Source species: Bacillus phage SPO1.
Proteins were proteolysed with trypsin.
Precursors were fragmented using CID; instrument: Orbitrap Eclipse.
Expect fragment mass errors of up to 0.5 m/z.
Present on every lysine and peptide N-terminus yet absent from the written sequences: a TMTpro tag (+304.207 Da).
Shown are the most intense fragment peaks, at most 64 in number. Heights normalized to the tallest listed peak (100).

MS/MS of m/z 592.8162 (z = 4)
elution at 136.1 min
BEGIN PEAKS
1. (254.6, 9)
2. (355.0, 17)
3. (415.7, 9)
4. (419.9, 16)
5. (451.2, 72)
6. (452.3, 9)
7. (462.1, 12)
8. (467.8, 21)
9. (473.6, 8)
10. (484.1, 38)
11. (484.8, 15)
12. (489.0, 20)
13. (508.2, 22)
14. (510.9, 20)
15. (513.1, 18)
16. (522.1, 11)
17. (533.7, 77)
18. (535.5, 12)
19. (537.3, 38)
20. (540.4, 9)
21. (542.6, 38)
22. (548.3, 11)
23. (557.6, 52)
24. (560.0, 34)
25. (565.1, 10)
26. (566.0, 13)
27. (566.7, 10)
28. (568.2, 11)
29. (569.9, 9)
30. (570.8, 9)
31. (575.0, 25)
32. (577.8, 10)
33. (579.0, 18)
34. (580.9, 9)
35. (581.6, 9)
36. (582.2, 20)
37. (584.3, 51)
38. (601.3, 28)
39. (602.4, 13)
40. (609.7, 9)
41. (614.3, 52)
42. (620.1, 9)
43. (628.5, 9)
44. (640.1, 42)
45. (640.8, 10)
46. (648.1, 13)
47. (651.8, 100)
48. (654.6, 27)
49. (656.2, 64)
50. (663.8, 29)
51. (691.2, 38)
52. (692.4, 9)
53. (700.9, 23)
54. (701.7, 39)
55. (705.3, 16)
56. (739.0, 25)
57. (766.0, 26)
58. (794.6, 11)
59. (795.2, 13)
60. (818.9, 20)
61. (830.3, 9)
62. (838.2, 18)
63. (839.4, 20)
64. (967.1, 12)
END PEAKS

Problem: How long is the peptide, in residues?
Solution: 14 residues long.

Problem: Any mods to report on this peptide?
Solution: No.

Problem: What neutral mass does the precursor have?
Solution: The expression (m/z − 1.00728) × 4 evaluates to 2367.236 Da.

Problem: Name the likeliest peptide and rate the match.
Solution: EWAFEVTQDQEHLK, probability 0.99

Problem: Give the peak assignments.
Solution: 651.8 y8(2+), 451.2 y1, 584.3 b7(2+), 691.2 b3, 537.3 y6(2+), 560.0 y11(3+), 601.3 y7(2+), 766.0 y10(2+), 839.4 y11(2+), 830.3 y4, 620.1 b2, 452.3 y1 iso1

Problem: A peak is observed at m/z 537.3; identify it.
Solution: m/z 537.3: y6(2+), the last 6 residues (DQEHLK), charge 2+.